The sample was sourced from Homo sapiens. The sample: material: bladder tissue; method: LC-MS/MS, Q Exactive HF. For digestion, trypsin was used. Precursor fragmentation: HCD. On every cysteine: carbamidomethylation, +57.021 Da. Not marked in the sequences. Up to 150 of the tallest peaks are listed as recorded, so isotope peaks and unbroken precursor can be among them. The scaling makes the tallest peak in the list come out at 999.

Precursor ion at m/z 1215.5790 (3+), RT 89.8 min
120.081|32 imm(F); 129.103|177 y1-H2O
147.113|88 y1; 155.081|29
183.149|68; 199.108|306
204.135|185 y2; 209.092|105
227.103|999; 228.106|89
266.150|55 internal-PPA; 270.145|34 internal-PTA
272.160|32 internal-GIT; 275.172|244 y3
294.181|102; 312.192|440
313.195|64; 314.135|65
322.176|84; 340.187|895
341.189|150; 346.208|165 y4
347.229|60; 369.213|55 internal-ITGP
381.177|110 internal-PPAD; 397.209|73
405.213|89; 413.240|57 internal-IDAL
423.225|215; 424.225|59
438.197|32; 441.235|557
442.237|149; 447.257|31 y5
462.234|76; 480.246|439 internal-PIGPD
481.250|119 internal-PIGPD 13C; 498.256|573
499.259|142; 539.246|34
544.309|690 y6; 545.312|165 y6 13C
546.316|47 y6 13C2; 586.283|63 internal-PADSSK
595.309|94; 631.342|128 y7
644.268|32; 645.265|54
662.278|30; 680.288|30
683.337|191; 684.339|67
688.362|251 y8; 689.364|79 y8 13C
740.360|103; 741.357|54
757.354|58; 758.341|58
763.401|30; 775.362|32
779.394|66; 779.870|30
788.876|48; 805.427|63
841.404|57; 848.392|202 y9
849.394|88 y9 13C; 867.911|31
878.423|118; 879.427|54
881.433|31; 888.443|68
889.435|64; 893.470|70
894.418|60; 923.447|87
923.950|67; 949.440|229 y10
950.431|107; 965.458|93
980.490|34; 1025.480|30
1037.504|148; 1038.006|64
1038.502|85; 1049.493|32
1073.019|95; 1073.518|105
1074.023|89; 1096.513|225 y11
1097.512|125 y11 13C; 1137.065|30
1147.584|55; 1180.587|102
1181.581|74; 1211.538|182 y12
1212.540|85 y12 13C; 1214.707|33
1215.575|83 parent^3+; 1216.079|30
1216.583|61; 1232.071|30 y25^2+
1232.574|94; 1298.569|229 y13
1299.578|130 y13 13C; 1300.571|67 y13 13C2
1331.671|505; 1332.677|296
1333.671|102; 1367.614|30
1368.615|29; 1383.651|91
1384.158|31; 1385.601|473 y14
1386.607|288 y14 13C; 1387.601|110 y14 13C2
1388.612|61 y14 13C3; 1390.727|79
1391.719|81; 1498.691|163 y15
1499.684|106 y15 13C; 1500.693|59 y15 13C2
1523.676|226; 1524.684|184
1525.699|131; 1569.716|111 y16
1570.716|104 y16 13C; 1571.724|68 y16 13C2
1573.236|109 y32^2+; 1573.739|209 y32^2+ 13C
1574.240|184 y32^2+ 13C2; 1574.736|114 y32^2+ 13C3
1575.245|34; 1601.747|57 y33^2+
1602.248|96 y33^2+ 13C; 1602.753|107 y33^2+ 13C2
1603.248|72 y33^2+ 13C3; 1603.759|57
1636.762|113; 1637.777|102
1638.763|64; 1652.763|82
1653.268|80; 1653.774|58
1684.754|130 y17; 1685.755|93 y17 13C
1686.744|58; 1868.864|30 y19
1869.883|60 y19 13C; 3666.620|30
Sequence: [Acetyl]-EGITGPPADSSKPIGPDDAIDALSSDFTCGSPTAAGK - 90%
PTMs: acetylation on the N-terminus
Monoisotopic mass: 3643.6836 Da
Mass error: +8.7 ppm
Bonds covered: 21 of 36
Protein: Calpastatin (CAST, P20810)
Protein's organism: Homo sapiens
Order not fixed by the main ion series: E1-T4, P6-K12, P13-D18, A19-I20